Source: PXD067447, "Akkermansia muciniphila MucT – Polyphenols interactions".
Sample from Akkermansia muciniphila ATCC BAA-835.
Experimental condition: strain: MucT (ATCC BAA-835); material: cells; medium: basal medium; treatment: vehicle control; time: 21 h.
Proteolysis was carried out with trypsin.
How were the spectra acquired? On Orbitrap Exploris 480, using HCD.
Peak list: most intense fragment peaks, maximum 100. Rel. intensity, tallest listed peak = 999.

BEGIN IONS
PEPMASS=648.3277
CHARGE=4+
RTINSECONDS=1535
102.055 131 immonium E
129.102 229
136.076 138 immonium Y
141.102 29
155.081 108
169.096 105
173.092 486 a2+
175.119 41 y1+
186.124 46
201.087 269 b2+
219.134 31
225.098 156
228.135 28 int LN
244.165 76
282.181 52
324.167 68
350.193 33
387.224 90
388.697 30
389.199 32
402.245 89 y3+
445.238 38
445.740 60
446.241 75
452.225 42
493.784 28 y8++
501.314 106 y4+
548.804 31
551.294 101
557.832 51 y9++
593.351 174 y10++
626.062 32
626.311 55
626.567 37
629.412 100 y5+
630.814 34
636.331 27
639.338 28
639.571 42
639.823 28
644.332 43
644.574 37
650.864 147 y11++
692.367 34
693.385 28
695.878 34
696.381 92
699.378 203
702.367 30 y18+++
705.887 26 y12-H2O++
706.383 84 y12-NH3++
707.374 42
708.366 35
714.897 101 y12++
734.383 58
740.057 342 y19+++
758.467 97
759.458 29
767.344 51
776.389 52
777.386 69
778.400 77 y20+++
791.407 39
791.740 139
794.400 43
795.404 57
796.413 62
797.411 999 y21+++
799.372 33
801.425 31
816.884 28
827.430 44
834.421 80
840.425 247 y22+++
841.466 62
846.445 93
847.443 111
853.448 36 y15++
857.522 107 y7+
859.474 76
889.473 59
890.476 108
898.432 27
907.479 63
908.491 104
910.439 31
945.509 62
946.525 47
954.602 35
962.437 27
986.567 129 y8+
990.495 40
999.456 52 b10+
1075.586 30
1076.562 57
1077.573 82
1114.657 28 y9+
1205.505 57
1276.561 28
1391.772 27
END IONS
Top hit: AEGDLRENGGYQDAKEVEKVLNR
Reliability: 99%
Alternatives: none close
Modifications: none | Formula: C108H176N34O40 | Monoisotopic mass: 2589.2783 Da | Mass error: +1.3 ppm | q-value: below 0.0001 | Precursor neutral mass: 2589.282 Da | Residues the ladder does not order: R6-N8, V17-E18, L21-N22
Probable second peptide in the scan: SHVQVPYGKVFPIANER, 3+, precursor 647.68. Ions: b2+ 225.098, b3+ 324.167, b4+ 452.225, b5+ 551.294, y6+ 699.378, y7+ 846.445, y8+ 945.509